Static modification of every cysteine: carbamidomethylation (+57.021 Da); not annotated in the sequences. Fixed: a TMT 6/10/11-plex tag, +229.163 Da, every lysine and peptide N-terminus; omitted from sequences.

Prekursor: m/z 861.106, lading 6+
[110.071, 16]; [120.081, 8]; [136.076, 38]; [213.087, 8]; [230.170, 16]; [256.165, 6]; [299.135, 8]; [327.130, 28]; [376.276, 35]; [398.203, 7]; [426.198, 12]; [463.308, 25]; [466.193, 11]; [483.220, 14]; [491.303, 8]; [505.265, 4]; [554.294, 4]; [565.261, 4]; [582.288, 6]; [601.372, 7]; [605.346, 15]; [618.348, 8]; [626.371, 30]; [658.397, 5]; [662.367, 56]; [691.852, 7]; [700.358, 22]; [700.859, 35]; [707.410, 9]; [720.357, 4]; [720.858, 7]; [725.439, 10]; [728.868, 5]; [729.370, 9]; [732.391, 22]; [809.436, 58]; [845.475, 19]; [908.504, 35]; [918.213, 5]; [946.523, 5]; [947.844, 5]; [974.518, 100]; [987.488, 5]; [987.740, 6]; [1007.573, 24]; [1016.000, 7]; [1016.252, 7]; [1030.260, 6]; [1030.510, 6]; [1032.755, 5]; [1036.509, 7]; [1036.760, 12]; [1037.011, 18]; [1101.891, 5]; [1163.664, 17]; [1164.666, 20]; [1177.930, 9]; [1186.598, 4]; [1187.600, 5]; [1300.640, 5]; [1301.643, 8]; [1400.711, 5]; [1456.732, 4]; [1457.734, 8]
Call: TLVDKWPDFNTVVIRPQEEDMTDDLDHYNNTYLVYSK
Match probability: 90%
Not ruled out: nothing close
Monoisotopic mass: 5160.5999 Da
Explained intensity: 24%
Backbone bonds with an ion: 11 of 36
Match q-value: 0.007
Species: Mus musculus
Observed mass: 5160.592 Da
Marked peaks: y(1)+ (376.276), y(2)+ (463.308), y(3)+ (626.371), y(4)+ (725.439), y(14)++ (987.488), b(4)+ (658.397), b(6)++ (601.372), b(8)++ (707.410), b(20)+++ (947.844), b(24)+++ (1101.891), b(26)+++ (1177.930), imm. H (110.071), imm. F (120.081), imm. Y (136.076), intact tag (230.170)

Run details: Species of origin: Mus musculus. Digested with trypsin. The spectra come from Orbitrap Exploris 240, and fragmentation was by HCD.